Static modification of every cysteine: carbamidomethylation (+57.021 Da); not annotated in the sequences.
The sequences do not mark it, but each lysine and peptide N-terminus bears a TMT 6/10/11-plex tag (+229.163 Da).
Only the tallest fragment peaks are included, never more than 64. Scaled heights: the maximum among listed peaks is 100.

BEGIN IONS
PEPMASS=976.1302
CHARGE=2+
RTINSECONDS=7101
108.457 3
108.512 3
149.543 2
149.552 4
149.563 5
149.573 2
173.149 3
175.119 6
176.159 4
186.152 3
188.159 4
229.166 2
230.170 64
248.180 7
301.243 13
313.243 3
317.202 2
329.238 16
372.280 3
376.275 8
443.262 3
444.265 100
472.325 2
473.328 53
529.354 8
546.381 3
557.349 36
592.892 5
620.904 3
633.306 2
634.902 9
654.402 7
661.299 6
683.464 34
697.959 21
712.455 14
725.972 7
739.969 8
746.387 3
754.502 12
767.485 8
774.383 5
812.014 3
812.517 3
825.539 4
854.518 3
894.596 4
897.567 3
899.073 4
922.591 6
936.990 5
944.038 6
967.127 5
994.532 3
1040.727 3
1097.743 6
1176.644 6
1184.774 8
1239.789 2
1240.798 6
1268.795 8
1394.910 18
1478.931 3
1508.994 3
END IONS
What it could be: {"VDIPISGKPLPK": "99%"}
Mods: only the fixed ones
Molecular formula: C83[13C]12H162N17[15N]3O22
Explained intensity: 78%
Bond coverage: 10 of 11
Measured neutral mass: 1950.246 Da
Ion assignments: 444.27 -> b(2); 230.17 -> intact tag; 473.33 -> y(2); 557.35 -> b(3); 683.46 -> y(4); 697.96 -> y(9)²⁺; 1394.91 -> y(9); 329.24 -> b(1); 712.46 -> int PISGK; 301.24 -> a(1); 754.50 -> y(10)²⁺; 634.90 -> b(8)²⁺; 767.49 -> b(5); 529.35 -> a(3); 1268.80 -> b(8); 739.97 -> b(10)²⁺; 376.28 -> y(1); 1184.77 -> y(7); 654.40 -> b(4); 1097.74 -> y(6); 1240.80 -> a(8); 592.89 -> y(7)²⁺; 967.13 -> precursor-H2O²⁺; 1478.93 -> b(10); 854.52 -> b(6); 812.52 -> y(11)²⁺ 13C; 812.01 -> y(11)²⁺; 1040.73 -> y(5)

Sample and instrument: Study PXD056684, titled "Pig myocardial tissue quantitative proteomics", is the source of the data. Sample organism: Sus scrofa domesticus. The sample: strain: Large White; material: myocardial tissue. enzyme=trypsin. Instrument: Orbitrap Fusion, HCD.